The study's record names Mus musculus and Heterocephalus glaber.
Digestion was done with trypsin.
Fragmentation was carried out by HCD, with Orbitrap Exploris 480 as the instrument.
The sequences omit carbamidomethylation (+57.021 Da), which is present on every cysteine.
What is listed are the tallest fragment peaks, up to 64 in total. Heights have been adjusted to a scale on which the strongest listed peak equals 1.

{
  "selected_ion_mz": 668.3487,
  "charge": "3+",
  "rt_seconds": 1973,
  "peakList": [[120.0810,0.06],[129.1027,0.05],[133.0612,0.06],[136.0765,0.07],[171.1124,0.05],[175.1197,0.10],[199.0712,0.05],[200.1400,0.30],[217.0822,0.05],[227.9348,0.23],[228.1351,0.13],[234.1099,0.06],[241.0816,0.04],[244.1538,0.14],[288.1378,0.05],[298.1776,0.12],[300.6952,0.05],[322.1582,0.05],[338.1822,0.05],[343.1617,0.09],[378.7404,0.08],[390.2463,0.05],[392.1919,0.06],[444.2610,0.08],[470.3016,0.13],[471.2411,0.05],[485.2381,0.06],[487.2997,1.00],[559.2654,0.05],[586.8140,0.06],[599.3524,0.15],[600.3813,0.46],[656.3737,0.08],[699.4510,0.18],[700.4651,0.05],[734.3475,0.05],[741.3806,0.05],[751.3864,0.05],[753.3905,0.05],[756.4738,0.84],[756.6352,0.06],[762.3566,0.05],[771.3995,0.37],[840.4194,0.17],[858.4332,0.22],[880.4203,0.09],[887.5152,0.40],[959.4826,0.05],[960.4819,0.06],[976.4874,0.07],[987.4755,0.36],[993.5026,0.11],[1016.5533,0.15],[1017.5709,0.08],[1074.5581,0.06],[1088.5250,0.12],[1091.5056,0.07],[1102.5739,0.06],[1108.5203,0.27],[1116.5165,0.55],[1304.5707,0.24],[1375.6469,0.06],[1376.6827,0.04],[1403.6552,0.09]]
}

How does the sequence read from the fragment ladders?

For precursor m/z 668.3487 and charge 3+: neutral mass 2002.024 Da.

In the y series, reading runs from the C-terminus and begins at water plus a proton (19.018):
y1 175.1197: +156.1019 = R
y3 390.2463: +215.1266 = possibly K + S (order not shown)
y4 487.2997: +97.0534 = P
y5 600.3813: +113.0816 = L/I
y6 699.4510: +99.0697 = V
y7 756.4738: +57.0228 = G
y8 887.5152: +131.0414 = M
y9 1016.5533: +129.0381 = E
From the final y ion to the full peptide (MH+): 986.48 = residues not identified by this step

From the N-terminus, the b series, with one proton (1.007) as its origin:
b ion 599.3524: +598.3451 = residues not identified by this step
b ion 656.3737: +57.0213 = G
b ion 771.3995: +115.0258 = D
b ion 858.4332: +87.0337 = S
b ion 987.4755: +129.0423 = E
b ion 1116.5165: +129.0410 = E
b ion 1304.5707: +188.0542 = possibly G + M (order not shown)
b ion 1403.6552: +99.0845 = V

Putting the steps together: <598.3451>GDSEEMGVLP<215.1266>R. This is not a full sequence. Mass does not tell L from I, so L stands for either.

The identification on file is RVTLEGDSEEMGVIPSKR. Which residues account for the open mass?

598.3451 Da is RVTLE, whose residues add up to 598.344.
215.1266 Da is SK, whose residues add up to 215.127.
Calculated mass 2002.015 Da; observed 2002.024 Da.

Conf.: 99%
Peak annotations:
y1	175.1197
y3	390.2463
y4	487.2997
y4^2+	244.1538
y5	600.3813
y5^2+	300.6952
y6	699.4510
y7	756.4738
y7^2+	378.7404
y8	887.5152
y8^2+	444.2610
y9	1016.5533
b5	599.3524
b6	656.3737
b7	771.3995
b8	858.4332
b9	987.4755
b10	1116.5165
b12	1304.5707
b13	1403.6552
b2-17^2+	120.0810
b7-18	753.3905
b8-18	840.4194
b9-18^2+	485.2381
a9	959.4826
a10	1088.5250
a13	1375.6469
int(SE-18)	199.0712
int(SE)	217.0822
int(MGV)	288.1378
int(IPS)	298.1776
a9 iso1	960.4819